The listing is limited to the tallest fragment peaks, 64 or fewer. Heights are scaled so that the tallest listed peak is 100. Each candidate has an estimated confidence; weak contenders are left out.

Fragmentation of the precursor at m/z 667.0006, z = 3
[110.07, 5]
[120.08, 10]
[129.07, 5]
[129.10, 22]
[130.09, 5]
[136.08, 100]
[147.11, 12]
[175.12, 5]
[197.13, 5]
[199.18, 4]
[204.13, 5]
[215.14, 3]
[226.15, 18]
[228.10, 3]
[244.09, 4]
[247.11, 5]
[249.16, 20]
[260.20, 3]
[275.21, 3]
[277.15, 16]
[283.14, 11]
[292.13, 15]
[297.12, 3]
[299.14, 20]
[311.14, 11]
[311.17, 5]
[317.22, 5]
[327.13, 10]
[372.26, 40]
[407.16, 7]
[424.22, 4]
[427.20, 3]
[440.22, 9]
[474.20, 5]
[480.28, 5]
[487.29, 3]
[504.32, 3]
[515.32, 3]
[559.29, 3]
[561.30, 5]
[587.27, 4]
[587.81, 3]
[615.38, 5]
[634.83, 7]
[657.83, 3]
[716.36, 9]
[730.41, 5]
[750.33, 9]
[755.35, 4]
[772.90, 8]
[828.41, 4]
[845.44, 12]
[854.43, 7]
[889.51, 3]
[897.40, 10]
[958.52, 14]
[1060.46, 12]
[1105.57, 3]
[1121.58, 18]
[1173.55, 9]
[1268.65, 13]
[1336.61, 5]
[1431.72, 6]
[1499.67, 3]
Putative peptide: GAYYLYFYIDN(deam)KDPKK 0.99
Modified residues: deamidation on N11 | Molecular formula: C97H135N19O27 | Mass error: +1.2 ppm | Matched intensity: 76% | Bonds covered: 14 of 15 | Protein match: Fimbrillin family protein (PIOMA14_I_0379, A0A0S3UHL0) | Protein positions: 488-503 | Observed mass: 1997.980 Da
Peaks accounted for: 120.08 = Imm-F, 129.07 = b2+, 129.10 = y1-H2O+, 130.09 = y1-NH3+, 136.08 = Imm-Y, 147.11 = y1+, 226.15 = int. PK, 249.16 = int. YL-CO, 275.21 = y2+, 277.15 = int. YL, 283.14 = int. YF-CO, 292.13 = b3+, 299.14 = int. YY-CO, 311.14 = int. YF, 327.13 = int. YY, 372.26 = y3+, 424.22 = int. LYF, 440.22 = int. YYL, 474.20 = int. YFY, 487.29 = y4+, 561.30 = y9++, 615.38 = y5+, 634.83 = y10++, 716.36 = y11++, 730.41 = y6+, 772.90 = y12++, 828.41 = y7-NH3+, 845.44 = y7+, 854.43 = y13++, 958.52 = y8+, 1121.58 = y9+, 1268.65 = y10+, 1431.72 = y11+

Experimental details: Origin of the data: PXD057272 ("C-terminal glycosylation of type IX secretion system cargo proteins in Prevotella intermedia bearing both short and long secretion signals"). Species: Prevotella intermedia ATCC 25611 = DSM 20706. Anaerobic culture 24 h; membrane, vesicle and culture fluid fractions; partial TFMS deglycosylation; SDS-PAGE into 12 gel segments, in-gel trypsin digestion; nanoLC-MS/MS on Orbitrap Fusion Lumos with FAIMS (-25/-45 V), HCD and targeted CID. The digestion used trypsin. The data come from Orbitrap Fusion Lumos.